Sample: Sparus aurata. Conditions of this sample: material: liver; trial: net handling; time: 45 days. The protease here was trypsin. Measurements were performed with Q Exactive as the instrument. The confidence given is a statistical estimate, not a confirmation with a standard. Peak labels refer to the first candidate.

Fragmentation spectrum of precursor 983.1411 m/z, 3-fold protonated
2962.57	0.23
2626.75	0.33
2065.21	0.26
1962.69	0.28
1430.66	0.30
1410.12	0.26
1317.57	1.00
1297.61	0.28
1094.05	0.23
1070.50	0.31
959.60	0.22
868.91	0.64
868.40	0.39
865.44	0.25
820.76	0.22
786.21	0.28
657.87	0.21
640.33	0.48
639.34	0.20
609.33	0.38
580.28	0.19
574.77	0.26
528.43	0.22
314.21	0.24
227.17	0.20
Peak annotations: 609.33 = y5; 1070.50 = y10; 1317.57 = y12 +SC[Carbamidomethyl]; 1430.66 = y13 +I; 868.40 = y16++ +PAH; 227.17 = b2 +II; 868.91 = y16++ iso1
Match: IIQDSLAQIDDPAHISC[Carbamidomethyl]TSSADYLASR
Match confidence: tentative
Precursor neutral mass: 2946.401 Da